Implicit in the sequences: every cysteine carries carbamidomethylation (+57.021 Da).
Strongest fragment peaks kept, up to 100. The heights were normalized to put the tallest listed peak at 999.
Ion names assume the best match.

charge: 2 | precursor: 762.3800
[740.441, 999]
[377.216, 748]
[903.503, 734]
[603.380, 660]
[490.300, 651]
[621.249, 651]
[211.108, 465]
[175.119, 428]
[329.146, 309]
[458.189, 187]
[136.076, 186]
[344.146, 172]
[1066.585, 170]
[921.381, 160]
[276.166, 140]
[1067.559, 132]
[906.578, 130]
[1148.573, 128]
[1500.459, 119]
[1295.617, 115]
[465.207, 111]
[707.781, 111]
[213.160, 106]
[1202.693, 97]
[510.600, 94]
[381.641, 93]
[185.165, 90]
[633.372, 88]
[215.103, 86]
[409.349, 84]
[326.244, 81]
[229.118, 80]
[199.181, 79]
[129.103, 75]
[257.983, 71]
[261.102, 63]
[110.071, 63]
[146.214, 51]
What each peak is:
740.441	y6
377.216	y3
903.503	y7
603.380	y5
490.300	y4
621.249	b5
211.108	b2-H2O
175.119	y1
329.146	int VDN
458.189	b4
136.076	imm. Y
344.146	b3
1066.585	y8
921.381	b7
276.166	y2
1295.617	y10
215.103	int VD
229.118	b2
110.071	imm. H
Proposed sequence: (+42.01)-SVDNYYHLLTTR (confidence 99%)
Modifications: acetylation on the N-terminus; Molecular formula: C68H102N18O22; Theoretical neutral mass: 1522.7416 Da; Precursor error: +2.5 ppm; Cleavages seen: 10 of 11; Species: Homo sapiens; Residues whose order the peaks leave open: S1-V2

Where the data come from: Species: Homo sapiens. Proteolytic enzyme: trypsin. Ion dissociation was performed by HCD.